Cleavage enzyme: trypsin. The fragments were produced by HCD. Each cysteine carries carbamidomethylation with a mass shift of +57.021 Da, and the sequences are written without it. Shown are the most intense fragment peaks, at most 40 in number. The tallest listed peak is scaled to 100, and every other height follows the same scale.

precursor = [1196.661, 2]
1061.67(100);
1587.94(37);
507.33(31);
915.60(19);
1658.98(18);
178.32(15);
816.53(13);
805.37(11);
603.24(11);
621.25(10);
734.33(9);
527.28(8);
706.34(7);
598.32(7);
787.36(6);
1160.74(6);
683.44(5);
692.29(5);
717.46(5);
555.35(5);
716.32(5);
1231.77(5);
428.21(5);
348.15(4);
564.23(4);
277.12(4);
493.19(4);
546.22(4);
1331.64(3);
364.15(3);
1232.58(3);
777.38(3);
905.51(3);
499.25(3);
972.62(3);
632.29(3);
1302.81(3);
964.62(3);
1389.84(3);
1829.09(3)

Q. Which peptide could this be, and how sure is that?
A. SEFEAGIAPTSAAVPPLAKPIVVGA (very high, 99%)

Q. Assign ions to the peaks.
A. {"internal EF": 277.12, "internal FEA": 348.15, "b_3": 364.15, "internal PTSAA": 428.21, "b_4": 493.19, "internal PPLAK": 507.33, "internal PTSAAV": 527.28, "b_5-H2O": 546.22, "y_6": 555.35, "b_5": 564.23, "b_6-H2O": 603.24, "b_6": 621.25, "y_7": 683.44, "a_7": 706.34, "b_7-H2O": 716.32, "b_7": 734.33, "a_8": 777.38, "b_8-H2O": 787.36, "b_8": 805.37, "y_10": 964.62, "y_11": 1061.67, "y_12": 1160.74, "y_13": 1231.77, "b_13": 1232.58, "y_14": 1302.81, "b_14": 1331.64, "y_15": 1389.84, "y_17": 1587.94, "y_18": 1658.98, "y_20": 1829.09}

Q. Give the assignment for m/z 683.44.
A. Peak m/z 683.44 -> y_7: the last 7 residues (KPIVVGA), charge 1+.